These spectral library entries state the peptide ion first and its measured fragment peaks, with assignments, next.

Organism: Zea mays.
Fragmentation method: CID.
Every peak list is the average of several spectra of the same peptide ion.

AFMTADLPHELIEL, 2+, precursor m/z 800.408
215.083/11
219.111/19 "b2"
261.144/24 "y2"
342.123/12
350.148/21 "b3"
374.222/14 "y3"
419.150/12 "internal-MTAD"
420.155/13
429.197/11
433.186/20 "b4-H2O"
451.194/22 "b4"
459.199/12
517.292/11
522.228/18 "b5"
558.248/12
592.273/16
600.295/19
605.783/19
626.297/18
626.827/10
630.308/20
635.298/16
637.262/20 "b6"
657.300/10
661.317/15 "b12-H2O(2+)"
663.313/14
682.836/13
719.363/15 "internal-PHELIE"
720.357/12 "internal-PHELIE+i"
734.853/17 "b13(2+)"
735.364/12 "b13(2+)+i"
743.396/14
753.403/10 "y6"
791.392/12 "p-H2O(2+)"
791.884/17 "p-NH3(2+)"
818.435/17
832.451/26 "y7-H2O"
835.453/11
850.457/100 "y7"
877.427/23
946.506/12
946.537/12
947.469/12
948.469/17
963.540/22 "y8"
965.541/13
966.430/11 "b9-H2O"
990.510/20
1009.539/11
1018.507/20
1078.560/37 "y9"
1080.561/25
1104.509/15
1119.539/15
1121.556/28
1149.597/32 "y10"
1175.575/16
1176.598/13
1226.573/14 "b11"
1227.569/24
1250.646/32 "y11"
1251.642/39 "y11+i"
1375.712/14
1381.682/11 "y12"
Confidence: near certain

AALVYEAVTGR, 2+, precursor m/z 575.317
256.156/6 "b3"
258.154/3
346.129/3
346.178/2
355.228/17 "b4"
374.196/3
393.159/3
415.227/4 "y4-NH3"
432.243/2 "y4"
436.201/3
437.161/3
439.232/2
441.191/4
447.290/2
448.144/4
457.727/4
459.260/3
476.152/3
503.284/13 "y5"
504.300/3
508.693/4
512.725/3
516.232/4
531.793/3
539.255/2
539.607/4
558.527/4
567.267/2
572.234/2
573.182/3
583.297/6
597.294/3
604.312/3
605.209/4
609.248/3
619.281/2
623.801/3
632.326/21 "y6"
650.851/4
668.277/2
678.339/3
719.371/4
724.258/3
725.344/5
745.877/5
756.872/3
759.305/2
760.357/4
780.381/3
795.388/100 "y7"
823.362/7
839.833/2
840.403/3
880.435/6
893.390/2
894.456/48 "y8"
895.400/2
896.441/5
939.407/3
964.514/4
973.482/2
995.470/3
1008.559/4
1009.534/5
Confidence: near certain

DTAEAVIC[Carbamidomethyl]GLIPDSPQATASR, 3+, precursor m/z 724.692
488.191/17 "b5"
515.244/68 "y10(2+)"
565.337/12
571.788/12 "y11(2+)"
587.257/27 "b6"
633.317/7 "y6"
636.374/8
689.904/13
700.341/16 "b7"
730.375/19 "y7"
792.458/14
817.406/12 "y8"
826.381/8
827.393/37
833.404/15
860.366/10 "b8"
908.921/12
909.435/13
917.391/30 "b9"
923.951/47
1029.482/100 "y10"
1143.559/11 "b11"
Confidence: near certain

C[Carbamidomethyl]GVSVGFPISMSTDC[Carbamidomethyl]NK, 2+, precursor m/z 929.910
289.128/12 "a3"
317.121/33 "b3"
376.160/5 "a4"
386.142/27 "b4-H2O"
404.154/26 "b4"
457.216/12
475.225/16 "a5"
485.209/49 "b5-H2O"
503.220/23 "b5"
521.209/8
532.246/8 "a6"
536.205/9 "y4"
542.232/9 "b6-H2O"
543.214/29
560.241/17 "b6"
573.205/7
576.746/7 "y10(2+)"
587.257/7
590.230/15
605.265/5
608.242/10
637.253/14 "y5"
661.305/13
662.294/13
672.273/6
679.312/27 "a7"
689.298/42 "b7-H2O"
707.308/61 "b7"
724.284/31 "y6"
771.840/9 "y14(2+)"
804.358/6 "b8"
855.320/16 "y7"
917.443/21 "b9"
920.452/8
920.894/14 "p-H2O(2+)"
921.396/18 "p-H2O(2+)+i"
942.353/45 "y8"
1004.475/5 "b10"
1055.444/8 "y9"
1135.506/6 "b11"
1152.489/100 "y10"
1299.557/9 "y11"
1356.577/32 "y12"
1455.637/6 "y13"
1542.679/8 "y14"
Confidence: near certain

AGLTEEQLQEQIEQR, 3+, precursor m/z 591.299
297.146/7
318.118/8
343.198/6 "b4"
354.160/12
370.189/8
400.216/7
430.898/8
432.219/25 "y3"
440.732/8
456.723/8 "y7-H2O(2+)"
457.209/8 "y7-NH3(2+)"
477.256/7
488.191/20 "internal-TEEQ"
490.240/10
496.246/6
505.602/17
519.245/8
522.271/9 "y8(2+)"
545.295/56 "y4"
565.238/10
577.261/13
579.323/8
583.263/14 "b6-H2O"
584.597/6
586.502/7
586.919/6
602.276/6
607.287/8
618.297/11
623.388/7
624.275/8
630.309/7
645.345/8
656.332/12 "y5-NH3"
673.350/41 "y5"
696.348/7
697.312/15
712.305/10 "b7-NH3"
712.386/7
722.343/13
729.336/45 "b7"
731.337/8
760.859/9
762.330/25
766.400/6
767.369/10
769.425/7
782.822/11
784.377/7 "y6-H2O"
785.376/11 "y6-NH3"
802.393/100 "y6"
807.379/8
814.419/7 "a8"
818.415/9
842.420/28 "b8"
878.393/7
913.423/16
913.440/22 "y7-NH3"
930.458/32 "y7"
953.498/8
954.556/6
970.474/15 "b9"
1043.527/12 "y8"
1152.592/7
Confidence: near certain